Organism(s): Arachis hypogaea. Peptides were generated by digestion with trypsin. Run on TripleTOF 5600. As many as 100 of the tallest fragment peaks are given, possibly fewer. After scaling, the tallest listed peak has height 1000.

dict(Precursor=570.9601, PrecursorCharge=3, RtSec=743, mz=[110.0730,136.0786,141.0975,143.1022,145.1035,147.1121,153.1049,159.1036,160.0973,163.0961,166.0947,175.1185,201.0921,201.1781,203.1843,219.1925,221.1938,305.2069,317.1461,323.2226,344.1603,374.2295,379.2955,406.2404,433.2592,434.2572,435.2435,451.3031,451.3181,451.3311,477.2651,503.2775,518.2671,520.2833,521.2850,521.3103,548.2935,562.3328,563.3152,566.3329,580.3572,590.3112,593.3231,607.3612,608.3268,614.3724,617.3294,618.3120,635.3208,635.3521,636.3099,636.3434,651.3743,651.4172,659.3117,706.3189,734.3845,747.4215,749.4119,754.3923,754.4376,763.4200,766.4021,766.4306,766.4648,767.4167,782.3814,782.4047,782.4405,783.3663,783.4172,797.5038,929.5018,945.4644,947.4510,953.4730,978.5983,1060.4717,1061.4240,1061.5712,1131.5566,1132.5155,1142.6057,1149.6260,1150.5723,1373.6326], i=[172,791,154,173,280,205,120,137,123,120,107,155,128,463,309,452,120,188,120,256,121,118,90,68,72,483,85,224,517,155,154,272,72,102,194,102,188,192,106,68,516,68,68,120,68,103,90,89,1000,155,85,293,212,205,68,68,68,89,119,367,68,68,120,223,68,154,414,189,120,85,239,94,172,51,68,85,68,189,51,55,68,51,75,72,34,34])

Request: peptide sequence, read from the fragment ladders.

Taking the precursor at m/z 570.9601 with its charge of 3+, we get a neutral mass of 1709.858 Da.

y series, C-terminal residue first, counted from water plus a proton (19.018):
y1 451.3181: +432.3003 = K(+304.21)
y2 580.3572: +129.0391 = E
y(n) 766.4306: +186.0734 = a gap consistent with W, or A + D, or E + G
y(n) 929.5018: +163.0712 = Y
Beyond the last y ion, up to the whole peptide (MH+): 781.36 = residues not identified by this step

The b series is read from the N-terminus and starts from a proton (1.007):
b1 434.2572: +433.2499 = E with the terminal +304.21
b2 521.2850: +87.0278 = S
b3 635.3208: +114.0358 = N
b4 782.4047: +147.0839 = F
b5 945.4644: +163.0597 = Y
b6 1060.4717: +115.0073 = D
What is left from the last b ion to MH+ less water: 632.38 = residues not identified by this step

Across the two ladders, b 1060.4717 to the complement of y 580.3572: 71.04 = A

It matches (+304.21)-ESNFYDAEK(+304.21), which is 1709.872 Da by calculation.

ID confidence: confident, 99%
Labelled peaks:
immonium Y	136.0786
b1+	434.2572
y1+	451.3181
b2-H2O+	503.2775
b2+	521.2850
y2+	580.3572
b3-H2O+	617.3294
b3-NH3+	618.3120
b3+	635.3208
y4-NH3+	749.4119
y4+	766.4306
b4+	782.4047
y5+	929.5018
b5+	945.4644
b6+	1060.4717